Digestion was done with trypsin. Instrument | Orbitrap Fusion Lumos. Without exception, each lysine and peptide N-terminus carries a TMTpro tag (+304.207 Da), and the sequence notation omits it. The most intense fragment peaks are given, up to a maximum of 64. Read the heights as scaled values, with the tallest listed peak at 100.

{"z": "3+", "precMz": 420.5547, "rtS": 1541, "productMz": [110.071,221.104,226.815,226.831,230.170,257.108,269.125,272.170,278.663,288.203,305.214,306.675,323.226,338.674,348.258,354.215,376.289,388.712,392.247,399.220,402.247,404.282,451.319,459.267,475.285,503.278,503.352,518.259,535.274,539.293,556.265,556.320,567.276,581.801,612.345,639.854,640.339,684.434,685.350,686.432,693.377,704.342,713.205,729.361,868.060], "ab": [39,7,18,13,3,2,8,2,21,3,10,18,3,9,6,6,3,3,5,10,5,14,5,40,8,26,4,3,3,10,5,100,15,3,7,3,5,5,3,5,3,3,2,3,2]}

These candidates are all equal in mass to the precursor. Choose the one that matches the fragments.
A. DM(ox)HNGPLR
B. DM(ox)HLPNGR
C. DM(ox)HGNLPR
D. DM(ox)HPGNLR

DM(ox)HPGNLR, candidate D.

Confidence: near certain, 99%
Ions assigned: 288.203 (y(2)), 402.247 (y(3)), 459.267 (y(4)), 556.320 (y(5)), 278.663 (y(5)^2), 693.377 (y(6)), 567.276 (b(2)), 704.342 (b(3)), 539.293 (y(5)-NH3), 503.278 (b(2)-CH4SO), 640.339 (b(3)-CH4SO), 392.247 (a(1)), 399.220 (precursor-CH4SO^3), 269.125 (int(PGN)), 110.071 (H immonium), 305.214 (cleaved tag)